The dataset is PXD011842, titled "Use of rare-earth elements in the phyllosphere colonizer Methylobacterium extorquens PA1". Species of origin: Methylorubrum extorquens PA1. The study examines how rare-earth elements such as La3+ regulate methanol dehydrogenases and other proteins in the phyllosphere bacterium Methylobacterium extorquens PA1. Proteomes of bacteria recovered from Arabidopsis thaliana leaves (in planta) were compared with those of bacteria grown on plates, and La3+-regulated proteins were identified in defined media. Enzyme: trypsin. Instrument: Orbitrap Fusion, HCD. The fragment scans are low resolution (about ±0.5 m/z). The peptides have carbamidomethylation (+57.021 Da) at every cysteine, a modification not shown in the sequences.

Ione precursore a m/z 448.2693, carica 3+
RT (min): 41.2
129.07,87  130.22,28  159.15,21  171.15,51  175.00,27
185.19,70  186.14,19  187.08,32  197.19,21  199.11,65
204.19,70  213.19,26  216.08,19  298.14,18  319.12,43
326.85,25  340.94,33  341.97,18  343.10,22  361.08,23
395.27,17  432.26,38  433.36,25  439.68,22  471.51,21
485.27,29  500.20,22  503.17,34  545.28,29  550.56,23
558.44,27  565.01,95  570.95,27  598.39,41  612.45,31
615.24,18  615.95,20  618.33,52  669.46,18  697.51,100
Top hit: LKKELLDALDGK
Confidence in the match: 99%
Alternatives: none
PTMs: none
Formula: C60H107N15O19
Mass error: -0.5 ppm
Matched intensity: 29%
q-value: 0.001
Neutral mass: 1341.786 Da
Order not shown by the fragments: K2-L5, G11-K12
What each peak is:
204.19: y(2)
319.12: y(3)
432.26: y(4)
503.17: y(5)
618.33: y(6)
615.24: y(11)++
612.45: b(5)
129.07: y(1)-H2O
485.27: y(5)-H2O